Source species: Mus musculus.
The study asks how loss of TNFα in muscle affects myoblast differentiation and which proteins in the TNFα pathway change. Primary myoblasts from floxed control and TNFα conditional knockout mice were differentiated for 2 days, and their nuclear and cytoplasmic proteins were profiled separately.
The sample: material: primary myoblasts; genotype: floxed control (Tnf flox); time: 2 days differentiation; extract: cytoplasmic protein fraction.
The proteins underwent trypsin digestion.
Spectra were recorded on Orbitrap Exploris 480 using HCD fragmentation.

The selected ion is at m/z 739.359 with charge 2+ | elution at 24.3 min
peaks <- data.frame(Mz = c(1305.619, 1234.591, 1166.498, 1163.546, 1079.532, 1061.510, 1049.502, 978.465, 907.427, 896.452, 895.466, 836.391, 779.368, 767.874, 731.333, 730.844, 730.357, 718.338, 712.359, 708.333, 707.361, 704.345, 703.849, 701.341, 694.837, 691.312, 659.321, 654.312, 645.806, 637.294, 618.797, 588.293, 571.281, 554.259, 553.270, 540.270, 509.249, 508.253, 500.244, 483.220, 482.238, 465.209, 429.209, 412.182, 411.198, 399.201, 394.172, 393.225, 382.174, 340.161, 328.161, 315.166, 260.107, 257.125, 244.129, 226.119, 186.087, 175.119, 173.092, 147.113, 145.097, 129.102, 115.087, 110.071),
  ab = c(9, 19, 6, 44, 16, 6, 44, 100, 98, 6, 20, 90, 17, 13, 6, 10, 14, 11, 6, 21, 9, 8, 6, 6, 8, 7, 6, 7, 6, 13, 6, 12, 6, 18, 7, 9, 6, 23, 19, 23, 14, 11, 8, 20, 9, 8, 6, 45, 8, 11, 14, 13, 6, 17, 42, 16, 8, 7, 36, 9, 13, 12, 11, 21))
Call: TAAANAAAGAAEN[Deamidated]AFR
Certainty: 99%
PTMs: deamidation on N13
Molecular formula: C61H96N20O23
Calculated monoisotopic mass: 1476.6957 Da
Intensity explained: 75%
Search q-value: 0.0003
Annotation: 175.119 (y1); 393.225 (y3); 508.253 (y4); 637.294 (y5); 708.333 (y6); 779.368 (y7); 836.391 (y8); 907.427 (y9); 978.465 (y10); 1049.502 (y11); 1163.546 (y12); 1234.591 (y13); 1305.619 (y14); 173.092 (b2); 244.129 (b3); 315.166 (b4); 429.209 (b5); 500.244 (b6); 571.281 (b7); 226.119 (b3-H2O); 411.198 (b5-H2O); 412.182 (b5-NH3); 482.238 (b6-H2O); 483.220 (b6-NH3); 553.270 (b7-H2O); 554.259 (b7-NH3); 145.097 (a2); 730.357 (p-H2O²⁺); 730.844 (p-NH3²⁺); 186.087 (internal AN); 257.125 (internal AAN); 328.161 (internal AAAN)